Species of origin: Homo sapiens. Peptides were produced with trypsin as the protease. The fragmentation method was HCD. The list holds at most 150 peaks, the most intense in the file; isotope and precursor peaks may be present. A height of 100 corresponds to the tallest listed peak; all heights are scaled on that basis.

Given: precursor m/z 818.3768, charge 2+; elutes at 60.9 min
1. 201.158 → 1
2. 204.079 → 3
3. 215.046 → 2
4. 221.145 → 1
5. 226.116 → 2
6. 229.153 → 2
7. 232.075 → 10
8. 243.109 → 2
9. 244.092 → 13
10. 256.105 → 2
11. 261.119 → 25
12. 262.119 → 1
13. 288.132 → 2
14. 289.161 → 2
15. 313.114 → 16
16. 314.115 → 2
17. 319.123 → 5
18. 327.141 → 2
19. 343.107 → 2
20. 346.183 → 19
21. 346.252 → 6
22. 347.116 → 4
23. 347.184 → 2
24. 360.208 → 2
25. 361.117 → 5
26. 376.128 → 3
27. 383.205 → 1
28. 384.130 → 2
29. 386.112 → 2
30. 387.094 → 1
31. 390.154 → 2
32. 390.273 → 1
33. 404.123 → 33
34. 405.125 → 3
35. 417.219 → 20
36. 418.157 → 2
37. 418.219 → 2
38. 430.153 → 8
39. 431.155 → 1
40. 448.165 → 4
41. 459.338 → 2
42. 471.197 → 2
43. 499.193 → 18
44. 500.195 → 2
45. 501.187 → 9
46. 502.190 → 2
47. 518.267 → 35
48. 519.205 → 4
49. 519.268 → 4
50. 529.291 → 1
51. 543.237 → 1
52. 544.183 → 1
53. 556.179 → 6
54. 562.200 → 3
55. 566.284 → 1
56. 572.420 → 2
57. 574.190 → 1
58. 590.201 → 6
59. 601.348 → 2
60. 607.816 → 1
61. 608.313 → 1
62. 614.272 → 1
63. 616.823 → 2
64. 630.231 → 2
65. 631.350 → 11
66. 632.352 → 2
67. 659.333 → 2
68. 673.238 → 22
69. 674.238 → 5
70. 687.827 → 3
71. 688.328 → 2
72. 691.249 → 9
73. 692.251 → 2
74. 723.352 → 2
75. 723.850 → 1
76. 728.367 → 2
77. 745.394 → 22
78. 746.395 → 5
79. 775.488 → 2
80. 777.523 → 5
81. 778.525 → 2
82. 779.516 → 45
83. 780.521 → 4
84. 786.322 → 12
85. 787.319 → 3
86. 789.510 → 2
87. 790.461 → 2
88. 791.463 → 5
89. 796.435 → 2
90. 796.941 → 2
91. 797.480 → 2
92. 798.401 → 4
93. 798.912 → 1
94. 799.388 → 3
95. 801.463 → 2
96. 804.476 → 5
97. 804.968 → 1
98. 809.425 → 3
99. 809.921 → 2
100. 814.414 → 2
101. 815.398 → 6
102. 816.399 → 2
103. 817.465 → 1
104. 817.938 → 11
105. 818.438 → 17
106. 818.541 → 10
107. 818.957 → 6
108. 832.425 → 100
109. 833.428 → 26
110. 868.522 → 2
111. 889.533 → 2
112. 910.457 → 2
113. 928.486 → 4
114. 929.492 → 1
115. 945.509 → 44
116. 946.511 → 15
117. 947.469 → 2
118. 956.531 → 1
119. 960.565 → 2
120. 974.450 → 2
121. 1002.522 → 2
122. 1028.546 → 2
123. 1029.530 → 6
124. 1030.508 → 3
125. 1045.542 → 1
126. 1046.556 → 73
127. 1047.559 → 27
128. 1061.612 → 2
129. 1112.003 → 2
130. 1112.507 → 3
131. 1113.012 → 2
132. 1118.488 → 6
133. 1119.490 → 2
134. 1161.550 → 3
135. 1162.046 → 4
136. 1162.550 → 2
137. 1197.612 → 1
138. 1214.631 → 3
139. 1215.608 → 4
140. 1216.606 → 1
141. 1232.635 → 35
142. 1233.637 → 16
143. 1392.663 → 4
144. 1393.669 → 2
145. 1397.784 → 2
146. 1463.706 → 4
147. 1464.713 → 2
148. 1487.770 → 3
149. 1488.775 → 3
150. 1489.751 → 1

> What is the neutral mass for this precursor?
1634.739 Da [(m/z − 1.00728) × 2].

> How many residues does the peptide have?
It has 14 residues.

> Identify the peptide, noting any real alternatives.
(carb)-EAC(cam)WTISNITAGNR (99%)

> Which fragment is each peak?
204.079 is internal AC(cam)-CO, 232.075 is internal AC(cam), 243.109 is internal AGN, 244.092 is b2, 288.132 is internal WT, 289.161 is y2, 319.123 is internal C(cam)W-CO, 346.183 is y3, 347.116 is internal C(cam)W, 347.184 is y3+i, 376.128 is a3, 386.112 is b3-H2O, 404.123 is b3, 405.125 is b3+i, 417.219 is y4, 418.219 is y4+i, 430.153 is internal C(cam)WT-H2O, 431.155 is internal C(cam)WT-H2O+i, 448.165 is internal C(cam)WT, 518.267 is y5, 519.268 is y5+i, 590.201 is b4, 607.816 is y11-H2O(2+), 608.313 is y11-H2O(2+)+i, 616.823 is y11(2+), 631.350 is y6, 632.352 is y6+i, 673.238 is b5-H2O, 674.238 is b5-H2O+i, 687.827 is y12-H2O(2+), 688.328 is y12-H2O(2+)+i, 691.249 is b5, 692.251 is b5+i, 723.352 is y13-H2O(2+), 723.850 is y13-H2O(2+)+i, 728.367 is y7-NH3, 745.394 is y7, 746.395 is y7+i, 786.322 is b6-H2O, 787.319 is b6-H2O+i, 814.414 is y8-H2O, 815.398 is y8-NH3, 816.399 is y8-NH3+i, 832.425 is y8, 833.428 is y8+i, 928.486 is y9-NH3, 929.492 is y9-NH3+i, 945.509 is y9, 946.511 is y9+i, 1028.546 is y10-H2O, 1029.530 is y10-NH3, 1046.556 is y10, 1047.559 is y10+i, 1118.488 is b9, 1119.490 is b9+i, 1214.631 is y11-H2O, 1215.608 is y11-NH3, 1216.606 is y11-NH3+i, 1232.635 is y11, 1233.637 is y11+i, 1392.663 is y12, 1393.669 is y12+i, 1463.706 is y13, 1464.713 is y13+i

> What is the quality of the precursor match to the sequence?
Referenced to the computed m/z of 818.3808, the error is -4.9 ppm.